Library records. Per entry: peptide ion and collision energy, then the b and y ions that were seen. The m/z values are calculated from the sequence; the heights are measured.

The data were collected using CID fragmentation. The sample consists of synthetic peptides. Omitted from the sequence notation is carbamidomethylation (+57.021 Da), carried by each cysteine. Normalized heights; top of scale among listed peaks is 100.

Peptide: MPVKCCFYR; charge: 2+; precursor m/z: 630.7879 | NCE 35
229.10 2 b2
323.14 1 y4++
328.17 29 b3
338.18 3 y2
388.67 2 b6++
403.16 1 y5++
456.26 12 b4
462.20 1 b7++
467.21 25 y6++
485.25 8 y3
516.74 23 y7++
565.27 100 y8++
616.29 15 b5
645.28 11 y4
776.33 2 b6
805.31 73 y5
923.39 2 b7
933.41 49 y6
1032.48 19 y7
1086.46 6 b8
1129.53 11 y8

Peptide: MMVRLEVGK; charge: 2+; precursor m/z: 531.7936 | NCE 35
204.13 24 y2
259.63 1 b4++
263.09 7 b2
273.17 1 y5++
303.20 45 y3
316.17 1 b5++
351.22 1 y6++
362.16 2 b3
380.70 3 b6++
400.75 7 y7++
430.23 4 b7++
432.25 8 y4
466.27 16 y8++
518.26 13 b4
545.33 7 y5
631.34 10 b5
701.43 9 y6
760.38 100 b6
800.50 28 y7
859.45 65 b7
916.47 47 b8
931.54 10 y8

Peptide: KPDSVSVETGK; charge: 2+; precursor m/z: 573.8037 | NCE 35
204.13 8 y2
226.15 30 b2
264.14 1 b5++
305.18 42 y3
341.18 16 b3
357.20 1 b7++
360.20 1 y7++
403.72 2 y8++
428.21 3 b4
434.22 11 y4
461.23 1 y9++
472.24 2 b9++
500.75 15 b10++
509.76 53 y10++
527.28 14 b5
533.29 12 y5
614.31 4 b6
620.33 30 y6
713.38 10 b7
719.39 13 y7
806.43 54 y8
842.43 36 b8
921.45 68 y9
943.47 14 b9
1000.49 17 b10
1018.51 100 y10

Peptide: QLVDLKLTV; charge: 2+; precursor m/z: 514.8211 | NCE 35
219.13 14 y2
242.15 16 b2
287.20 1 y5++
332.22 9 y3
341.22 12 b3
344.72 1 y6++
349.22 1 b6++
394.25 23 y7++
450.79 1 y8++
456.25 18 b4
456.28 18 b8++
460.31 100 y4
569.33 7 b5
573.40 26 y5
688.42 53 y6
697.42 3 b6
787.49 50 y7
810.51 5 b7
900.58 1 y8
911.56 5 b8

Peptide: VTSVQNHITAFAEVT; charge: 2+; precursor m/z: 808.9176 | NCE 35
288.16 1 b3
348.18 3 y3
387.22 1 b4
419.21 8 y4
440.24 1 b8++
515.28 1 b5
566.28 5 y5
599.81 7 b11++
629.33 2 b6
635.33 4 b12++
637.32 5 y6
665.34 2 y12++
699.85 82 b13++
708.86 3 y13++
738.37 9 y7
749.39 100 b14++
759.38 4 y14++
766.38 11 b7
851.45 1 y8
879.47 4 b8
980.52 8 b9
988.51 1 y9
1051.55 10 b10
1102.55 1 y10
1198.62 19 b11
1230.61 1 y11
1269.66 13 b12
1329.68 1 y12
1398.70 4 b13
1416.71 1 y13
1517.76 1 y14

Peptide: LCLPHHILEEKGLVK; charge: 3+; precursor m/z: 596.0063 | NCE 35
180.14 1 y3++
246.18 3 y2
272.69 1 y5++
274.12 16 b2
311.16 1 b5++
337.22 1 y6++
359.27 1 y3
379.69 2 b6++
387.21 6 b3
416.29 2 y4
436.23 5 b7++
458.28 2 y8++
484.26 1 b4
492.78 5 b8++
514.82 3 y9++
544.38 2 y5
557.30 4 b9++
583.35 9 y10++
621.32 3 b5
621.82 3 b10++
651.88 23 y11++
673.42 2 y6
685.87 2 b11++
700.41 100 y12++
714.38 1 b12++
756.95 86 y13++
758.38 15 b6
770.92 2 b13++
802.47 5 y7
820.45 11 b14++
836.96 26 y14++
871.46 2 b7
915.55 6 y8
984.54 1 b8
1028.64 2 y9
1113.59 1 b9
1165.69 2 y10
1242.63 1 b10
1302.75 1 y11
1399.81 1 y12
1540.83 1 b13

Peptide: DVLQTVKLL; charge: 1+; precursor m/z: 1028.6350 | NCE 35
328.19 1 b3
373.28 4 y3
456.25 2 b4
472.35 2 y4
557.29 7 b5
573.40 3 y5
656.36 15 b6
701.46 2 y6
784.46 5 b7
814.54 3 y7
897.54 100 b8
913.61 6 y8

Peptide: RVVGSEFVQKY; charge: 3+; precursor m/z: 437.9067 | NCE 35
178.13 1 b3++
182.08 30 y1
219.62 3 y3++
250.15 1 b5++
256.18 10 b2
269.16 10 y4++
310.18 11 y2
314.67 3 b6++
342.69 19 y5++
355.25 9 b3
388.21 18 b7++
407.21 2 y6++
412.27 7 b4
437.74 1 b8++
438.23 1 y3
479.24 1 y8++
499.30 3 b5
501.77 11 b9++
528.77 2 y9++
537.30 22 y4
565.82 100 b10++
578.31 2 y10++
628.34 30 b6
684.37 10 y5
775.41 17 b7
813.41 1 y6
874.48 1 b8
957.47 1 y8
1002.54 2 b9

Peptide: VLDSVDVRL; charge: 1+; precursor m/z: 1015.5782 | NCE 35
288.20 1 y2
328.19 1 b3
387.27 91 y3
415.22 1 b4
502.30 2 y4
514.29 1 b5
601.37 2 y5
629.31 3 b6
688.40 100 y6
728.38 2 b7
803.43 6 y7
884.48 18 b8
916.51 1 y8